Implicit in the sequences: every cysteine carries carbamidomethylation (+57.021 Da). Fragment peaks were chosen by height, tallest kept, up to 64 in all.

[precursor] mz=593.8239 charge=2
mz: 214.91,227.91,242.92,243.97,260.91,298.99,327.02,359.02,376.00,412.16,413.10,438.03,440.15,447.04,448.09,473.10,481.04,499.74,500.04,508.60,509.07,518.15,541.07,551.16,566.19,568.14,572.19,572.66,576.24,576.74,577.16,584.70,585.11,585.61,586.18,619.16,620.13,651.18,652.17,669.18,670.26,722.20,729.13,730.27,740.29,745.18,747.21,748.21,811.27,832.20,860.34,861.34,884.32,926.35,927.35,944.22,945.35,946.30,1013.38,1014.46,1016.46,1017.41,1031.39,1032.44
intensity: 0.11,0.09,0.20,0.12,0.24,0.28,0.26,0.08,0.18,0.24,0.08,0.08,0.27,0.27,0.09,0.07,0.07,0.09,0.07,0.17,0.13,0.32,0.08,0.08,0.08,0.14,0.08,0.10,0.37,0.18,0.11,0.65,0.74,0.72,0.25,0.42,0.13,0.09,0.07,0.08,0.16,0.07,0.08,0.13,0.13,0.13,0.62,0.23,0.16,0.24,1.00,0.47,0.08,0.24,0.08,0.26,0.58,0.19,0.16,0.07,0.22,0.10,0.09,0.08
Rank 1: GLGVLQTAADNK
Reliability: 99%
Modified residues: none
Molecular formula: C50H87N15O18
Calculated mass: 1185.6354 Da
Mass error: -1.8 ppm
Matched intensity: 63%
Order not shown by the fragments: G1-L2, N11-K12
Interpreted peaks: {"b3": 227.91, "y2-H2O": 242.92, "y2": 260.91, "a4": 298.99, "b4": 327.02, "y3-NH3": 359.02, "y3": 376.00, "a5": 412.16, "b5": 440.15, "y4": 447.04, "y4 isotope": 448.09, "y10^2+": 508.60, "y5": 518.15, "b6-NH3": 551.16, "b6": 568.14, "p-H2O^2+": 585.11, "p-NH3^2+": 585.61, "y6": 619.16, "y6 isotope": 620.13, "b7-H2O": 651.18, "b7": 669.18, "b8-H2O": 722.20, "b8": 740.29, "y7": 747.21, "y7 isotope": 748.21, "b9": 811.27, "y8": 860.34, "y8 isotope": 861.34, "b10": 926.35, "b10 isotope": 927.35, "y10": 1016.46, "y10 isotope": 1017.41}

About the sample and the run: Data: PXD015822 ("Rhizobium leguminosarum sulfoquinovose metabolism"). The sample was prepared from Rhizobium cf. leguminosarum. Conditions of this sample: material: whole cell lysate; treatment: sulfoquinovose. enzyme=trypsin. Peptides were fragmented with CID and the spectra were recorded on LTQ Orbitrap Elite. Low-resolution MS/MS; allow 0.5 m/z on fragment masses.